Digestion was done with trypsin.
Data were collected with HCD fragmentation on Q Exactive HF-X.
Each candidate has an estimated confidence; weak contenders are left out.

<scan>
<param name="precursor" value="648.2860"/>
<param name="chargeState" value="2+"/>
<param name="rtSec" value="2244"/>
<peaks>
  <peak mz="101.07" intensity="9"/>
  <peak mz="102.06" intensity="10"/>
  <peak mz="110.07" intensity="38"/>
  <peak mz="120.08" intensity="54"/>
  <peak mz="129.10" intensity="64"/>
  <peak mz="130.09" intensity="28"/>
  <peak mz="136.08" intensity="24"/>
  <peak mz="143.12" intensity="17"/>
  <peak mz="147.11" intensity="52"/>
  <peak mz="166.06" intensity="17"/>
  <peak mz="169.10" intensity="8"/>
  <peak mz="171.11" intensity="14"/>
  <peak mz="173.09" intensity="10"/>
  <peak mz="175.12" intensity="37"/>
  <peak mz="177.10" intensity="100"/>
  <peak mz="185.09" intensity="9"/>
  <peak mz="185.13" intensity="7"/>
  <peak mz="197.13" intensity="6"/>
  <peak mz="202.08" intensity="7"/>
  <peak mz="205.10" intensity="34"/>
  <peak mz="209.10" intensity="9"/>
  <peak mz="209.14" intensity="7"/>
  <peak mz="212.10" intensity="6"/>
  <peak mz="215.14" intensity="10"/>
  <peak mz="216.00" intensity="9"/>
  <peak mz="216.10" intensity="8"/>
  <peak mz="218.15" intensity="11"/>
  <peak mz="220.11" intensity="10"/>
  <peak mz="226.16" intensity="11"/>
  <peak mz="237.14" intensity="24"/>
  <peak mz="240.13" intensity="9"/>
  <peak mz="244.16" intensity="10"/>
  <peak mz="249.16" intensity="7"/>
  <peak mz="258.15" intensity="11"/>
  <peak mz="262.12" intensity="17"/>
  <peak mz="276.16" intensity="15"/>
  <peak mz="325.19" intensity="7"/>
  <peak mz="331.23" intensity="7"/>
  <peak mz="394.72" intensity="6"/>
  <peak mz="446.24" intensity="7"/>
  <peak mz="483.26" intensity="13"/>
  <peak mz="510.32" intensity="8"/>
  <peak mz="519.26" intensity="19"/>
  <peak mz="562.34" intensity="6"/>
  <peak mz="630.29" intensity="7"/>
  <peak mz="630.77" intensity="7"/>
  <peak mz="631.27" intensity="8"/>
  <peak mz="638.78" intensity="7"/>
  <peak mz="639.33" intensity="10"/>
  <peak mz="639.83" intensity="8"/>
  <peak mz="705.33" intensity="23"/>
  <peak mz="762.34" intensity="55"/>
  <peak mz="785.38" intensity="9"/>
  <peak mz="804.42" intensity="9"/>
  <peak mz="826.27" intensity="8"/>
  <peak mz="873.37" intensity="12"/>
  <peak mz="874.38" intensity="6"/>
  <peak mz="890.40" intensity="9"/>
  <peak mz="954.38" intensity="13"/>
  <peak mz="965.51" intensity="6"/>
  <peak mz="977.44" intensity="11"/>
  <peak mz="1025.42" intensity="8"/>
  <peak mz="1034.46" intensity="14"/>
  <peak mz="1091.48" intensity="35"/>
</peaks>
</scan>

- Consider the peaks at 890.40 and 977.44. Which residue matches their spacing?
  It works out to 87.04, which fits serine (S) (residue mass 87.03).

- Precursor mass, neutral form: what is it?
  1294.557 Da, from (m/z − 1.00728) × 2.

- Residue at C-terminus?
  Lysine, written K.

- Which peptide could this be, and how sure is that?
  1. GFGGSQGGEGWEK, 99%

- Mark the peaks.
  177.10 a2, 129.10 y1-H2O, 762.34 y7, 120.08 F immonium, 147.11 y1, 1091.48 y11, 205.10 b2, 130.09 y1-NH3, 705.33 y6, 519.26 y4, 262.12 b3, 276.16 y2, 1034.46 y10, 873.37 y8-NH3, 977.44 y9, 258.15 y2-H2O, 102.06 E immonium, 101.07 Q immonium, 890.40 y8, 216.10 internal SQ, 631.27 y5-NH3, 630.29 y5-H2O, 202.08 internal GGS

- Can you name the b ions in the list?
  b2 and b3.